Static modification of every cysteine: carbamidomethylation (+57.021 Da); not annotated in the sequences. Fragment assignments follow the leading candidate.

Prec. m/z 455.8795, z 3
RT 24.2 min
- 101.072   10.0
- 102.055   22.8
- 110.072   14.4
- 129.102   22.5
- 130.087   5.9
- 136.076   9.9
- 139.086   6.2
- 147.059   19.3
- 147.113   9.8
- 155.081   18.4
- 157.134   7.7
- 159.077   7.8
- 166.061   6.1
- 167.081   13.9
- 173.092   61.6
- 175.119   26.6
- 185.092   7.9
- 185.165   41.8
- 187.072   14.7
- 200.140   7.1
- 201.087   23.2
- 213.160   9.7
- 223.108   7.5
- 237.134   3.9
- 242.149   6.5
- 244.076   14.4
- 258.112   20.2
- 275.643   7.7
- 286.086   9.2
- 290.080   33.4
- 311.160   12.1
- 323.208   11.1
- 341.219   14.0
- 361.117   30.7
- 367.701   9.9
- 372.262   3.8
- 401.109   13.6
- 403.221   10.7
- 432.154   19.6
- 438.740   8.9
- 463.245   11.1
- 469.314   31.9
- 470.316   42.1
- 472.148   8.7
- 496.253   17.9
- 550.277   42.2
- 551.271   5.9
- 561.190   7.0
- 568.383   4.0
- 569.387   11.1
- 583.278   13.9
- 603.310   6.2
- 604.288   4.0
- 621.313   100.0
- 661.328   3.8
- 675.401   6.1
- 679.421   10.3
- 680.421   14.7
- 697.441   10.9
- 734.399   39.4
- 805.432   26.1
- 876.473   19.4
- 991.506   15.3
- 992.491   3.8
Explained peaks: -
Ranking: unidentified

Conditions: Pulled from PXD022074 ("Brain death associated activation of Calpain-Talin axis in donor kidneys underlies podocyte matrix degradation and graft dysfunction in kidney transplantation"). Sample from Homo sapiens. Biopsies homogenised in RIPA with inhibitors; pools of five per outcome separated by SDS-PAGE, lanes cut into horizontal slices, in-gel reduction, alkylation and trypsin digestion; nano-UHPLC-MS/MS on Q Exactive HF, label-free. Sample details: run type: fraction series; material: kidney cortex biopsy, pooled; fraction: gel slice 13. Proteins were digested with trypsin. The instrument in this experiment was Q Exactive HF.